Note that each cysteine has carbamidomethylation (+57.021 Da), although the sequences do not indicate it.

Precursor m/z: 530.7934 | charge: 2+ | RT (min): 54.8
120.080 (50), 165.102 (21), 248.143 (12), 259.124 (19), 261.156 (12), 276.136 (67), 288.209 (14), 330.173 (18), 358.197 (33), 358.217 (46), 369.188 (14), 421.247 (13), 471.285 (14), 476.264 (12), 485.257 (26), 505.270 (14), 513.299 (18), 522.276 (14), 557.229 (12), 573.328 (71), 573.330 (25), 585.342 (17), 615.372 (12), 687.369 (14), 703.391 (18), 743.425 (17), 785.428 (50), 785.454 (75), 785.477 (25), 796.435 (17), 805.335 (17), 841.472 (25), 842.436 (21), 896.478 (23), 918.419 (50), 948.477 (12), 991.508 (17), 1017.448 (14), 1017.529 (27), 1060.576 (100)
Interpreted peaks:
imm F: 120.080
a2+: 248.143
y2+: 261.156
b2+: 276.136
y4+: 471.285
precursor-NH3++: 522.276
y5+: 585.342
b6+: 703.391
y7+: 785.454
b8-H2O+: 896.478
Proposed peptides:
- FQSLNIPNK [almost certain, 99%]
Modifications: none
Formula: C48H77N13O14
Calculated monoisotopic mass: 1059.5713 Da
Precursor mass error: +0.9 ppm
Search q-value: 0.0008
Order not shown by the fragments: F1-Q2, S3-L4, N8-K9

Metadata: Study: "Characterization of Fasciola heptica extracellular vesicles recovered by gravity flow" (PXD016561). Sample: Fasciola hepatica. Extracellular vesicles from 5 h adult worm excretory-secretory culture, concentrated by gravity flow dialysis (1000 kDa) and 0.2 µm filtered; in-solution trypsin digestion, C18 stage tip, nanoLC-ESI-MS/MS on Orbitrap Fusion, Mascot/Scaffold search. Sample details: material: extracellular vesicles from excretory-secretory products; time: adult stage, 5 h culture; extract: gravity flow dialysis isolation. The protease here was trypsin.